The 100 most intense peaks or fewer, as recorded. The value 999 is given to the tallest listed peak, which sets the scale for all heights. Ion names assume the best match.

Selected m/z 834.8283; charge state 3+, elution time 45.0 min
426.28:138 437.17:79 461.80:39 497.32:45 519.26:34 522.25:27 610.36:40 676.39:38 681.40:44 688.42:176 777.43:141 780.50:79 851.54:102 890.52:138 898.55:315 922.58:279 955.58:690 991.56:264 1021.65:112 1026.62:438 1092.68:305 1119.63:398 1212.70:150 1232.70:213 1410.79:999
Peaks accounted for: b9++ (426.28) | b10++ (461.80) | y6 (688.42) | b8 (780.50) | b9 (851.54) | y8 (898.55) | b10 (922.58) | y9 (955.58) | b11 (1021.65) | y10 (1026.62) | b12 (1092.68) | y11 (1212.70) | y13 (1410.79)
Best match: GLLKPSAIAAVAPTWAGPLPIVFGR
Confidence in the match: highly likely, 90%
Mods: none; Precursor error: +4.3 ppm; Bond coverage: 10 of 24; Measured neutral mass: 2501.463 Da; Residues the ladder does not order: G1-I8, P13-T14, P18-L19, P20-R25

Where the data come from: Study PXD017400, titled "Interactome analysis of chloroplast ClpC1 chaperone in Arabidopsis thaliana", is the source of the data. The sample derives from Arabidopsis thaliana. The sample: material: rosette leaf, StrepTactin affinity eluate. Protein digestion was performed with trypsin. Instrument = Q Exactive.